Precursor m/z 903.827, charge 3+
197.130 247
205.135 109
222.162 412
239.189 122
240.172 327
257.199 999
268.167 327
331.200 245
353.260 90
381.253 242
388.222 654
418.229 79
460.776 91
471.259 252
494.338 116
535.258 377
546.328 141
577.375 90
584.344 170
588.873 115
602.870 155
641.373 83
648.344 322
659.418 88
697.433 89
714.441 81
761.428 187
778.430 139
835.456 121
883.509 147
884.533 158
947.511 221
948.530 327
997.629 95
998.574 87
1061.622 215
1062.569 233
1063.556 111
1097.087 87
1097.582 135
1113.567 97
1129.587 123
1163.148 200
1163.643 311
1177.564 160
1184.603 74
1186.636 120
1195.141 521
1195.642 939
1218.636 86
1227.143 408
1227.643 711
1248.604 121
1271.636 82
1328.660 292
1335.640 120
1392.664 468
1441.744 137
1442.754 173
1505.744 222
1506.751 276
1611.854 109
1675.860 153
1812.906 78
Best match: KKPVALLM[Oxidation]HGLLGSADDWLLM[Oxidation]GPSK
ID confidence: 99%
Theoretical neutral mass: 2708.4394 Da
Explained intensity: 74%
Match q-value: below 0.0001
From protein: Egg-specific protein (693022, Q17219)
Protein's organism: Bombyx mori
Precursor neutral mass: 2708.459 Da
Residues the ladder does not order: P3-M8, P23-K25
Ions assigned:
y3 331.200
y4 388.222
y5 535.258
y6 648.344
y7 761.428
y8 947.511
y10 1177.564
y11 1248.604
y12 1335.640
y13 1392.664
y14 1505.744
y16 1675.860
y17 1812.906
y23²⁺ 1227.143
b2 257.199
b10²⁺ 546.328
b11²⁺ 602.870
b12²⁺ 659.418
y5-CH4SO 471.259
y6-CH4SO 584.344
y7-CH4SO 697.433
y8-CH4SO 883.509
y10-CH4SO 1113.567
y11-CH4SO 1184.603
y12-CH4SO 1271.636
y13-CH4SO 1328.660
y14-CH4SO 1441.744
y16-CH4SO 1611.854
y23-CH4SO²⁺ 1195.141
y23-NH3²⁺ 1218.636
b2-H2O 239.189
b2-NH3 240.172
int PVA 268.167
int PVAL 381.253
int PVALL 494.338
int PVALLM[Oxidation] 641.373
y23-CH4SO²⁺ isotope 1195.642
y23²⁺ isotope 1227.643
y14-CH4SO isotope 1442.754
y14 isotope 1506.751

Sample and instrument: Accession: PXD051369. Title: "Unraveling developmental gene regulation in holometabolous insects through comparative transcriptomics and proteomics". Sample origin: Bombyx mori. Sample conditions: material: whole animal; time: egg, freshly laid (white); stage: egg. Protein cleavage by trypsin. Instrument used: Orbitrap Exploris 480. Fragmentation used: HCD.